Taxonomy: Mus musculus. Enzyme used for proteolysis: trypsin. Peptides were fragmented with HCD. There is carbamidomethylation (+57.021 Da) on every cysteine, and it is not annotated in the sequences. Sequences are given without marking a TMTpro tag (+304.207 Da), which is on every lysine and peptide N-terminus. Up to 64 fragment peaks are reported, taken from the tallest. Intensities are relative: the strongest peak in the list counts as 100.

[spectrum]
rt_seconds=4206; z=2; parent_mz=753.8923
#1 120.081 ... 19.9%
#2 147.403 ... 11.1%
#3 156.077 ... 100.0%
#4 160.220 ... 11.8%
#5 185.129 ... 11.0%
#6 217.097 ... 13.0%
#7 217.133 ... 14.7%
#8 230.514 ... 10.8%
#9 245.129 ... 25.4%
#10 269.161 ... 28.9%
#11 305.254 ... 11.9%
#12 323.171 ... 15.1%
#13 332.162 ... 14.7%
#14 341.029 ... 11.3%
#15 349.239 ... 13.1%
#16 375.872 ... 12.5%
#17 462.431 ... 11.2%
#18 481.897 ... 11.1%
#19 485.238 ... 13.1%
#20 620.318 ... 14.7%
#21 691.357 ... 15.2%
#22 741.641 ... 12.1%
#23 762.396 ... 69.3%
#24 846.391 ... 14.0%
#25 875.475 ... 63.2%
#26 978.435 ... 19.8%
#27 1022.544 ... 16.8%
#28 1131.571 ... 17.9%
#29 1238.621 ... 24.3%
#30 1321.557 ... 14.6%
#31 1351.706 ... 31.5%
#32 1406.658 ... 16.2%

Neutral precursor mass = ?
Subtract 1.00728 from the m/z and multiply the result by 2: 1505.770 Da.

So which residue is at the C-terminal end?
It is histidine (H).

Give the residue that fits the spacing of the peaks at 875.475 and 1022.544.
With a residue mass of 147.068, phenylalanine (F) matches the gap of 147.069.

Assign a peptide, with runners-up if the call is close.
EADAALFSELH
Confidence: secure

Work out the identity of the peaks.
mz,ion
156.077,y1
269.161,y2
485.238,y4
620.318,b3
691.357,b4
762.396,b5
875.475,b6
1022.544,b7
1238.621,b9
1351.706,b10
185.129,internal AL
120.081,immonium F

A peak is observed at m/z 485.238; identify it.
It is y4 at m/z 485.238: the last 4 residues (SELH), charge 1+.

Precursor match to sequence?
Theoretical m/z 753.8916; mass error +0.9 ppm.

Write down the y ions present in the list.
y1, y2 and y4.

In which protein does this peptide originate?
Gamma-tubulin complex component 3 (Tubgcp3, P58854), residues 68 to 78.